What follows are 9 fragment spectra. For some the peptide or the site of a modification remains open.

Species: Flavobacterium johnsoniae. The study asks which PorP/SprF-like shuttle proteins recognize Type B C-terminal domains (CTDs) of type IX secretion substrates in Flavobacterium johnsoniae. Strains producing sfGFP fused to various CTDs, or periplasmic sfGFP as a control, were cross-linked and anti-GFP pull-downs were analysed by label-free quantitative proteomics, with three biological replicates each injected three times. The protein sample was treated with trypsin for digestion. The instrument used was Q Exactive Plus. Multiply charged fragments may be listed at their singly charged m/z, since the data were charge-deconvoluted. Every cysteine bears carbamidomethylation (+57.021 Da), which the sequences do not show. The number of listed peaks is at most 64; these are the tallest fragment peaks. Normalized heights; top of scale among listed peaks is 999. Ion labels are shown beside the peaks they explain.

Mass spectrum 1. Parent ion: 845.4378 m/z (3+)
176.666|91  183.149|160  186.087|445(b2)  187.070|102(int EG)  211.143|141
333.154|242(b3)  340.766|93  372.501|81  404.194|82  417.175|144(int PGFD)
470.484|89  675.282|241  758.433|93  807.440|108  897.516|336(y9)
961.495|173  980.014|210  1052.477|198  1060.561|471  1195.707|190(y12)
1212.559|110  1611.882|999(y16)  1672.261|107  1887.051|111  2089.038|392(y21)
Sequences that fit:
* ANFLMGTGMPGFDGIKPVVGAIEGR	90%
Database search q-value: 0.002
From protein: Beta-glucosidase (SAMN05444388_104193, A0A1M5MJ24)
Residues: 80-104

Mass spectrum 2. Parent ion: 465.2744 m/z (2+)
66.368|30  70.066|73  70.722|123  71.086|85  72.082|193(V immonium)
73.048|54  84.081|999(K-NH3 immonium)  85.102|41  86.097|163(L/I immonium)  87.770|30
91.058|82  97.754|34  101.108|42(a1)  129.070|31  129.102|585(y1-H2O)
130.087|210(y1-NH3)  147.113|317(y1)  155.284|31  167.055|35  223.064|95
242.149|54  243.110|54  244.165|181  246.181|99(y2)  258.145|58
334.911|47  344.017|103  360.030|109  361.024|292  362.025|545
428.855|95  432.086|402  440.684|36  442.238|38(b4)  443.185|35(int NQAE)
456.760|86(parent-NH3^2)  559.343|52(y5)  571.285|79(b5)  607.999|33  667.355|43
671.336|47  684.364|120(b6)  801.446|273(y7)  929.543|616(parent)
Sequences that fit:
* KNQAEIVK	99%
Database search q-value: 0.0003

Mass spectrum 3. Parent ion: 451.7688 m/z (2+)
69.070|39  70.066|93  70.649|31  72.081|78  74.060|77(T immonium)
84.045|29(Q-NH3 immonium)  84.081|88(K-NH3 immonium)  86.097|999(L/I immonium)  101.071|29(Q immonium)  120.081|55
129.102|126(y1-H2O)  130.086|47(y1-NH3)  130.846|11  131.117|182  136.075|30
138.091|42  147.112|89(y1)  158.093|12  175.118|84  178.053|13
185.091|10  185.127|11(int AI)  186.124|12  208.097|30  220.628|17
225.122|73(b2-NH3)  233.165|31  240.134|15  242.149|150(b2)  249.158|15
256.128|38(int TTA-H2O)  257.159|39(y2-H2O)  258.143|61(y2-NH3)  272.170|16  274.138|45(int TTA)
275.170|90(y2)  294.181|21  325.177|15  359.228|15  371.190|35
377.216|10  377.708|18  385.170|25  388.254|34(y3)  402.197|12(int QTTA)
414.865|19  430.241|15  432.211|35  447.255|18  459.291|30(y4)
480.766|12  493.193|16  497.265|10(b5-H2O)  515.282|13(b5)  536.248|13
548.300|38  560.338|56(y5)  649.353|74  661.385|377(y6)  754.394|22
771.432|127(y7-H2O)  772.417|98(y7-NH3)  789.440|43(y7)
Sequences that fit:
* IQTTAIQK	99%
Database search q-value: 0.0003
From protein: Candidate beta glycuronase Glycoside hydrolase family 28 (Fjoh_4228, A5FC28)
Residues: 67-74

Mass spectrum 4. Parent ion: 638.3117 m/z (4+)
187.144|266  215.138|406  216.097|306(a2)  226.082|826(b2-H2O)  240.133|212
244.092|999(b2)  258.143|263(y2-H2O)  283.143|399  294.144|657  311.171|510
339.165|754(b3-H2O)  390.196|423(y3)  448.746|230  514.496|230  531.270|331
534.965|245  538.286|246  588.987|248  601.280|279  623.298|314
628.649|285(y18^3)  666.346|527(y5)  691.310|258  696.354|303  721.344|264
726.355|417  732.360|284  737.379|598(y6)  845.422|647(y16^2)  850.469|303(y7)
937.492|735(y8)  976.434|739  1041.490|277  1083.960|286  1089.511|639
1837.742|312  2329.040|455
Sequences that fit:
* ENIFYGHSGDVLGSHSIALYNEK	90%
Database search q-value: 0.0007
From protein: Beta-lactamase (Fjoh_2105, A5FI36)
Residues: 287-309

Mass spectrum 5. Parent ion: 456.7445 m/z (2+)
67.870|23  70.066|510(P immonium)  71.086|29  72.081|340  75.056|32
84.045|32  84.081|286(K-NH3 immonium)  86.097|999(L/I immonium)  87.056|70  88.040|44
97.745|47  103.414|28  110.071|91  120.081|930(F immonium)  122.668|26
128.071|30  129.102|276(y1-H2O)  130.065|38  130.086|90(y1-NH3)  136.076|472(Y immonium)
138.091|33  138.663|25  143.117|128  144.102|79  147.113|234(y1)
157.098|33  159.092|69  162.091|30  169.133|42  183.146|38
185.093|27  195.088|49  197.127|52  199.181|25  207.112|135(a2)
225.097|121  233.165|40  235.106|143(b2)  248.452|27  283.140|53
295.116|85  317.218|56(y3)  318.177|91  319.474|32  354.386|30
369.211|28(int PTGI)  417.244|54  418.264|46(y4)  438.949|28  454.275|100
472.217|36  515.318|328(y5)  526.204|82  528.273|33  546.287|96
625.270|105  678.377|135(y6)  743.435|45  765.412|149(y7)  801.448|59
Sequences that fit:
* FSYPTGIK	99%
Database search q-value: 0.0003
From protein: Candidate beta-D-/alpha-L-glycosidase Glycoside hydrolase family 43 (Fjoh_3109, A5FFA0)
Residues: 599-606

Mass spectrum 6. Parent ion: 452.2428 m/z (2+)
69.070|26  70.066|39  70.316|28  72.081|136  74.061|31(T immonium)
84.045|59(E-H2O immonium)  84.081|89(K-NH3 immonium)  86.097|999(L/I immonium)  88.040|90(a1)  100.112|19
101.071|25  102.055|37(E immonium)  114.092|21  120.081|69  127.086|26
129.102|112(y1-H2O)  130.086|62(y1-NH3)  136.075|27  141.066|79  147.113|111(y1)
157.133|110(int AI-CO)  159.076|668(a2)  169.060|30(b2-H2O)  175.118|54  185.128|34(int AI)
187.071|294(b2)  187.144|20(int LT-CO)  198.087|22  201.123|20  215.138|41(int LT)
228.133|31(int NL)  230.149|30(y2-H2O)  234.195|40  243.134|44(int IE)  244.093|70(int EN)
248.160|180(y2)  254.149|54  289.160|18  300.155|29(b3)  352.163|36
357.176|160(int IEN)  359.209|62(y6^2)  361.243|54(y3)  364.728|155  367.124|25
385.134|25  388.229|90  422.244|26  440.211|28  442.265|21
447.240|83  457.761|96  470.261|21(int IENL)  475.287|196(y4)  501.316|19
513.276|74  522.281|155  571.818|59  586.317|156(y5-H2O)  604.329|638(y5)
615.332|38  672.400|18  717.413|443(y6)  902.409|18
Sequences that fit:
* DAIENLTK	99%
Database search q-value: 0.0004
From protein: Zinc protease (SAMN05444388_1068, A0A1M5PRW3)
Residues: 428-435

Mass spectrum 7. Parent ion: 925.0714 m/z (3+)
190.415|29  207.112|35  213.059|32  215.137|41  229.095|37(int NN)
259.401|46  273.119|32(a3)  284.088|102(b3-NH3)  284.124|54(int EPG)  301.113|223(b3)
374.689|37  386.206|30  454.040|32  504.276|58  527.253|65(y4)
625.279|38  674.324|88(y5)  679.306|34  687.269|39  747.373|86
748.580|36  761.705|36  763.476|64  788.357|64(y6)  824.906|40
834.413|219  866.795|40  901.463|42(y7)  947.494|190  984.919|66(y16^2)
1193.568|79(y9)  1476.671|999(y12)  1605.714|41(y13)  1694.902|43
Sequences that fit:
* GNEINNYSFEEPGEYEINFHENK	90%
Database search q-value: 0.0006
From protein: Uncharacterized protein (Fjoh_3953, A5FCV8)
Residues: 116-138

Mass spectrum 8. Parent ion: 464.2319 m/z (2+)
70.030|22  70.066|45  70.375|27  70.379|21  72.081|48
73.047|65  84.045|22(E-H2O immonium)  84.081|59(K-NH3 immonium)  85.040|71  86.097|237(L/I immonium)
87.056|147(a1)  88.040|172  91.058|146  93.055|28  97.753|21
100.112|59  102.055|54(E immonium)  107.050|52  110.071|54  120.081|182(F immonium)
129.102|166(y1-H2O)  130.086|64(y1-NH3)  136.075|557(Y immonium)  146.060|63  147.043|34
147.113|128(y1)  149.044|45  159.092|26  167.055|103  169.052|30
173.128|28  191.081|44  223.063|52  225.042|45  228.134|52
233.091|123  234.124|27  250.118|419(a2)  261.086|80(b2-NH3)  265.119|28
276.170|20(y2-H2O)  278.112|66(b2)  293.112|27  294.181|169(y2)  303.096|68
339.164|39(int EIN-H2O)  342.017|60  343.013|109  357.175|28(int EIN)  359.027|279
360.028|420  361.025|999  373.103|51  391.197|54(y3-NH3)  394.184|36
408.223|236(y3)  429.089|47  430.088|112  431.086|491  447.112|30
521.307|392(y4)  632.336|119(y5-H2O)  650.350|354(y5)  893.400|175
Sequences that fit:
* NYEINFK	99%
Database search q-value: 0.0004
From protein: 3-keto-alpha-glucoside-1,2-lyase/3-keto-2-hydroxy-glucal hydratase domain-containing protein (SAMN05444388_10431, A0A1M5M393)
Residues: 76-82

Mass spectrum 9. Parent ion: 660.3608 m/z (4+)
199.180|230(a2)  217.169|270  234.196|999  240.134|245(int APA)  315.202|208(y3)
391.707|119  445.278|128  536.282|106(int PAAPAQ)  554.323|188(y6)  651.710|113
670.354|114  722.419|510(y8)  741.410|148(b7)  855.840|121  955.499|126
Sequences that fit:
* IIEKGEAPAATAPAAPAQQTPAPAAPAK	60%